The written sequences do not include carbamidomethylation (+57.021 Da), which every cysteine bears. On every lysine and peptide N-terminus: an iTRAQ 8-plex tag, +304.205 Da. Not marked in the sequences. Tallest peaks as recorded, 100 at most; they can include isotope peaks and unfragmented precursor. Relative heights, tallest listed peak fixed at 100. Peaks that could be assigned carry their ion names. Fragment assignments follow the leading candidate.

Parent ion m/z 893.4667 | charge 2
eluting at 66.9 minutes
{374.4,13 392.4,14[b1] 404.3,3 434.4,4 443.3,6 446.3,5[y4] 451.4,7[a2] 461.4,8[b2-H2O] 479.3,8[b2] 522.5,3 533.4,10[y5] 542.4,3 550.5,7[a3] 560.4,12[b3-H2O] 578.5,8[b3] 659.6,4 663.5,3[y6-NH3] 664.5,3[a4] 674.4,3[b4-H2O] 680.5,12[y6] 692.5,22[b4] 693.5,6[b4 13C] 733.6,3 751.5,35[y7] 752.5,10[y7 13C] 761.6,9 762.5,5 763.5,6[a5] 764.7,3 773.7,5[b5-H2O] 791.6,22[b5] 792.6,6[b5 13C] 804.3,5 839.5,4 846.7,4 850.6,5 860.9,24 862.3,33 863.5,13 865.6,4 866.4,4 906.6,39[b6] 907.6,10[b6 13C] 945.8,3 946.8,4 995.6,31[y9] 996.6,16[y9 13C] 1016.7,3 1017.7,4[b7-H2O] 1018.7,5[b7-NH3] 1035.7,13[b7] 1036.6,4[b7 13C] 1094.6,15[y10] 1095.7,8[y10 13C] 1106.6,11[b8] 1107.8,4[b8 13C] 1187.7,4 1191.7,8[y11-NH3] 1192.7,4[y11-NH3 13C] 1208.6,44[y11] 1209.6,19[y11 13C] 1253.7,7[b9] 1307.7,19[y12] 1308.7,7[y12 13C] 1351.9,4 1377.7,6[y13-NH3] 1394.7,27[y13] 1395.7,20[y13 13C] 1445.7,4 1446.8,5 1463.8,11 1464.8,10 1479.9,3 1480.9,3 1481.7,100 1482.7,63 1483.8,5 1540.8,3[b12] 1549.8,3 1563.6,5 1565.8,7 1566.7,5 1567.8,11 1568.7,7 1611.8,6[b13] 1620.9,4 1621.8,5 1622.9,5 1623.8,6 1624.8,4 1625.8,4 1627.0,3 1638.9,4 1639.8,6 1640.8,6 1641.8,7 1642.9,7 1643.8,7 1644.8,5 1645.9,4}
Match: SSVNVDEAFSSLAR
Probability correct: 99%
Modified residues: only the fixed ones; Calculated monoisotopic mass: 1784.9211 Da; Precursor mass error: -1.3 ppm; Bonds covered: 12 of 13; Source protein: Ras-related protein Rab-13 (Rab13, P35286); Protein positions: 154-167

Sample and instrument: Source organism: Rattus rattus. Experimental condition: material: INS-1E insulinoma cells; strain: INS-1E. Protein digestion was performed with trypsin. Tandem mass spectra were obtained on LTQ Orbitrap Velos by means of CID fragmentation. Fragment masses are of low resolution, good to about 0.5 m/z.